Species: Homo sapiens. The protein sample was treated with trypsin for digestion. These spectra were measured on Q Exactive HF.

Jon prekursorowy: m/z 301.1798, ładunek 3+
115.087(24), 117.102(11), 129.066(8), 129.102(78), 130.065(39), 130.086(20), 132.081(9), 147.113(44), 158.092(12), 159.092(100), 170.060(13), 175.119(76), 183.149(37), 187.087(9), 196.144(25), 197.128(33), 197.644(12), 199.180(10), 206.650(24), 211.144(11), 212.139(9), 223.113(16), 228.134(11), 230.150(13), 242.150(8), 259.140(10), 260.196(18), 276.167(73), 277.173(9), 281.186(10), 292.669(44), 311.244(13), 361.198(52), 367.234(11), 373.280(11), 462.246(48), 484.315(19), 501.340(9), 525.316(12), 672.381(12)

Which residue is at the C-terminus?
R (arginine).

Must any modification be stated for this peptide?
No modification to report.

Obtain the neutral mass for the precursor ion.
Applying (m/z − 1.00728) × 3 yields 900.518 Da.

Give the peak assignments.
[(175.119, "y1 +R"), (276.167, "y2 +T"), (462.246, "y3 +W"), (672.381, "y5 +PI"), (230.150, "b2 +TK"), (158.092, "y1-17"), (259.140, "y2-17"), (223.113, "y3-17(2+)"), (212.139, "b2-18"), (525.316, "int KPIW"), (159.092, "imm W")]

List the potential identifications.
TKPIWTR
Estimated confidence: near certain, 98%